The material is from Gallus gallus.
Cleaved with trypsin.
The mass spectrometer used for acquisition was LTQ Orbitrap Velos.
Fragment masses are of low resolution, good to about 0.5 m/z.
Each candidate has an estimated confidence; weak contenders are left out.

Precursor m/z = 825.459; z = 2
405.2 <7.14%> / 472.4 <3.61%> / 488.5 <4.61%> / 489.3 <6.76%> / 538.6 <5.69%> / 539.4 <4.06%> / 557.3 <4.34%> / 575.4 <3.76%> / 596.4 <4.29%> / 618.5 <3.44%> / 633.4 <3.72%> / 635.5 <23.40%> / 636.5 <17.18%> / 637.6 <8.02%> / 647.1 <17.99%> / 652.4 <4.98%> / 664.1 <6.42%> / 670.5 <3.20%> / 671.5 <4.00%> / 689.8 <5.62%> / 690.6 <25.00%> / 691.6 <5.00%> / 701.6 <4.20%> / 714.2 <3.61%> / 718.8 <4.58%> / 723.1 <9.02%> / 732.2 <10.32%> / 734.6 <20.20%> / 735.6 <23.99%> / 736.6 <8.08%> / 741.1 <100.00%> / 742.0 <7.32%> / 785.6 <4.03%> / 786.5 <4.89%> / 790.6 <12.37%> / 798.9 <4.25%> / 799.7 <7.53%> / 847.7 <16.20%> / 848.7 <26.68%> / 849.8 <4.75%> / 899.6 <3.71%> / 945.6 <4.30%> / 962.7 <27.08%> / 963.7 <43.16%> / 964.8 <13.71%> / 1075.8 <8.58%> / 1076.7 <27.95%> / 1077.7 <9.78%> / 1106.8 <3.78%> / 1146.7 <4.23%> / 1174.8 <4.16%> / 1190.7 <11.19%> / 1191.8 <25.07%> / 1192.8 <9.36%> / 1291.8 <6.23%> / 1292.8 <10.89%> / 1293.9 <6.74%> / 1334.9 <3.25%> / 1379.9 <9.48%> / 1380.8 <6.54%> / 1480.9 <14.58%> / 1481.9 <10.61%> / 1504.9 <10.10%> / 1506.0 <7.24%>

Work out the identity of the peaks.
488.5 y4, 635.5 y5, 734.6 y6, 847.7 y7, 962.7 y8, 1075.8 y9, 538.6 y9++, 1190.7 y10, 1291.8 y11, 575.4 b6, 618.5 y5-NH3, 945.6 y8-NH3, 557.3 b6-H2O, 670.5 b7-H2O, 785.6 b8-H2O

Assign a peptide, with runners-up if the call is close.
1. AVTSTDIDIVFNKVK (almost certain)

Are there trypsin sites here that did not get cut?
The enzyme failed to cut after K13, giving a count of 1.

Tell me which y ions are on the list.
y4, y5, y6, y7, y8, y9, y10 and y11.

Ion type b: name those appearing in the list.
b6.

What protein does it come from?
Tubulin polymerization promoting protein family member 2 (TPPP2, A0A8V0YA00), residues 43 to 57.